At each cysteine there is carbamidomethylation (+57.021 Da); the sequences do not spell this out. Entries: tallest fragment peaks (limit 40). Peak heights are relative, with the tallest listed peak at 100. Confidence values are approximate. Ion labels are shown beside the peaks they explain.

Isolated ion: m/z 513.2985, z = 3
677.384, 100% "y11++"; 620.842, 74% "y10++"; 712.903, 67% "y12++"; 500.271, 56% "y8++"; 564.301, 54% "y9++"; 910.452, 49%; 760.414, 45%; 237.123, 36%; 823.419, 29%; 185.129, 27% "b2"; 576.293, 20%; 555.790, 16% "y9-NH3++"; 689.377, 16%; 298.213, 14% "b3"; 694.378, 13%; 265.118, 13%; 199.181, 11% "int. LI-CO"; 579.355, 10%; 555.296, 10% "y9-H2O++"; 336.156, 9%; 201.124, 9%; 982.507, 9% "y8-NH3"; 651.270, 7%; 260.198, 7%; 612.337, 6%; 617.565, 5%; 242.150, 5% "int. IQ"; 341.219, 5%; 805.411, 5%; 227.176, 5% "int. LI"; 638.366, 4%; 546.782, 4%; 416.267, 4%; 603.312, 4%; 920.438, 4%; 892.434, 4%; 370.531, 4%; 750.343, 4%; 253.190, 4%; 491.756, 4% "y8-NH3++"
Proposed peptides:
1. LALIQPSREQVQR (high, 90%)
Modifications: none | Error: +0.0 ppm | Explained intensity: 58% | Protein: Phosphoserine phosphatase (PSPH, P78330) | Observed mass: 1536.874 Da | Stretches of unproven order: P6-R13
Further peaks fit a co-eluting peptide: LSEDYGVLK (2+, m/z 512.27): b2 201.124, y2 260.198, y5 579.355, y6 694.378, y7 823.419, y8 910.452

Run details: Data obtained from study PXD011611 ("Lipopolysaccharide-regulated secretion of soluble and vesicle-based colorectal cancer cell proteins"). Taxonomy: Homo sapiens. The digest was prepared with trypsin. Which instrument and fragmentation? Q Exactive and HCD.